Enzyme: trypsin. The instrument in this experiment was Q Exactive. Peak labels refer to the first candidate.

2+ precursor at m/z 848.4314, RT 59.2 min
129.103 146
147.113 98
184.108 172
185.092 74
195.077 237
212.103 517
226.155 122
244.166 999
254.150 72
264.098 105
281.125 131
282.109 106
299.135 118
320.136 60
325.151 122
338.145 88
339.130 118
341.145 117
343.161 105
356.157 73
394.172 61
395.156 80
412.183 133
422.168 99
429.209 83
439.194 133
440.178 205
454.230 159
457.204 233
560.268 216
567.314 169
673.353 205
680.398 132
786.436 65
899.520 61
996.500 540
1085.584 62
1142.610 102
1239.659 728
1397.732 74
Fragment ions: 147.11 is y1; 244.17 is y2; 560.27 is y6; 673.35 is y7; 786.44 is y8; 899.52 is y9; 1085.58 is y11; 1142.61 is y12; 1239.66 is y13; 1397.73 is y15; 212.10 is b2; 299.14 is b3; 356.16 is b4; 457.20 is b5; 129.10 is y1-H2O; 226.16 is y2-H2O; 195.08 is b2-NH3; 281.13 is b3-H2O; 282.11 is b3-NH3; 338.15 is b4-H2O; 339.13 is b4-NH3; 439.19 is b5-H2O; 440.18 is b5-NH3; 184.11 is a2; 429.21 is a5; 185.09 is PS internal; 341.15 is PGGE internal; 343.16 is PSGT internal; 454.23 is PGGEL internal; 567.31 is PGGELI internal
Candidates, best first:
1. NPSGTPGGELILGGSDPK | 99%
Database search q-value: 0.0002; Neutral mass: 1694.848 Da; Order not shown by the fragments: N1-P2, G8-E9, G13-D16